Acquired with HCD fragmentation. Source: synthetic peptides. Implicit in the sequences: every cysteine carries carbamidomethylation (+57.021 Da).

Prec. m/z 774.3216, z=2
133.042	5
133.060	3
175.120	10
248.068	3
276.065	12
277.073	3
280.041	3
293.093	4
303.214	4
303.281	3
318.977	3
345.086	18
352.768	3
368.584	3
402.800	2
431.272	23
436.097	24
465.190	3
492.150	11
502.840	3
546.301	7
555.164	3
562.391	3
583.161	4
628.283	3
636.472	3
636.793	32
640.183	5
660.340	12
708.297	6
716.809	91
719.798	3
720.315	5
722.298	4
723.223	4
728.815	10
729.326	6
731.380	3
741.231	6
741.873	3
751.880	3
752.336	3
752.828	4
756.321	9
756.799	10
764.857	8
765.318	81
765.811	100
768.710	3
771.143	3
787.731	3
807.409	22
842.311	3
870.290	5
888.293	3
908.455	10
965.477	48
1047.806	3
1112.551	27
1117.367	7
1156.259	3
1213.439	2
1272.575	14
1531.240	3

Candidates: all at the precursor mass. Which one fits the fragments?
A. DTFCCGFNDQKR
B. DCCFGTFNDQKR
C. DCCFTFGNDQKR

Candidate B. Matching b and y ions: 10 for A, 19 for B and 15 for C.

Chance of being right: 99%
Ion assignments: 175.12: y1 +R, 303.21: y2 +K, 431.27: y3 +Q, 546.30: y4 +D, 660.34: y5 +N, 807.41: y6 +F, 908.46: y7 +T, 965.48: y8 +G, 1112.55: y9 +F, 1272.58: y10 +C, 636.79: y10 2+, 716.81: y11 2+ +C, 276.07: b2 +DC, 436.10: b3 +C, 583.16: b4 +F, 640.18: b5 +G, 741.23: b6 +T, 888.29: b7 +F, 1117.37: b9 +ND, 628.28: y10-NH3 2+, 708.30: y11-NH3 2+, 723.22: b6-H2O, 870.29: b7-H2O, 248.07: a2, 555.16: a4, 765.32: parent-H2O 2+, 765.81: parent-NH3 2+, 133.04: imm(C(cam))